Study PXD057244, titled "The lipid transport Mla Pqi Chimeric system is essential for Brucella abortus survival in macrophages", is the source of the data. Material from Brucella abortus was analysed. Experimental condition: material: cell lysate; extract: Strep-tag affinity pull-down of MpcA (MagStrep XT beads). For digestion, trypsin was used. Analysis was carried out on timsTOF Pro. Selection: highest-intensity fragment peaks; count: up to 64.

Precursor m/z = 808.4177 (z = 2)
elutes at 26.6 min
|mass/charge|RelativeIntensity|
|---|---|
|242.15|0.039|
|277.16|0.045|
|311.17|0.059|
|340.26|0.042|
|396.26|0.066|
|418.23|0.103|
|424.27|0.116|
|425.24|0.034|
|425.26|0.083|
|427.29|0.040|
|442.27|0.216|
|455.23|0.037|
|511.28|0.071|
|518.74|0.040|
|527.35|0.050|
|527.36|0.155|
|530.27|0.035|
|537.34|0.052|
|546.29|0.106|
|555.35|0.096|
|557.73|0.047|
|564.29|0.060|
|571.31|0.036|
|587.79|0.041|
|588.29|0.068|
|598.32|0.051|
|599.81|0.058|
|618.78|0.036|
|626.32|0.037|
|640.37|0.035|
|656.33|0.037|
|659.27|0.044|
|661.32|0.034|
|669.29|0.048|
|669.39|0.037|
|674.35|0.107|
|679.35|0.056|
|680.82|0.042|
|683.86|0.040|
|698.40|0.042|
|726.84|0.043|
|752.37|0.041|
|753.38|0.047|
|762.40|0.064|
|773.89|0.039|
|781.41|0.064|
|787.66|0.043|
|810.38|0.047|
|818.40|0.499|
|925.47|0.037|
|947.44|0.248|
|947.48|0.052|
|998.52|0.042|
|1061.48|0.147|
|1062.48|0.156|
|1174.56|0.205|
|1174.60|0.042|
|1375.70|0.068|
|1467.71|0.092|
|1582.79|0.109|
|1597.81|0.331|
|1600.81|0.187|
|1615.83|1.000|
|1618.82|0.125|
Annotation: 418.23 [y4], 546.29 [y6], 674.35 [y8], 818.40 [y10], 947.44 [y11], 1061.48 [y12], 1174.56 [y13], 587.79 [y13^2+], 242.15 [b2], 442.27 [b4], 555.35 [b5], 669.39 [b6], 656.33 [y8-18], 311.17 [b3-18], 425.24 [b4-17], 537.34 [b5-18], 781.41 [b7-17], 925.47 [b9-17], 527.36 [a5], 1615.83 [precursor], 1062.48 [y12 isotope]
Possible sequences:
#1 LQSLLNEGSGAGAAAEK, 99%
Calculated monoisotopic mass: 1614.8213 Da; Error: -0.3 ppm; Explained intensity: 56%; Backbone bonds with an ion: 8 of 16; Species: Brucella abortus; Neutral mass: 1614.821 Da; Order not shown by the fragments: L1-Q2, S3-L4, G8-S9, G10-A11, G12-A13, A14-K17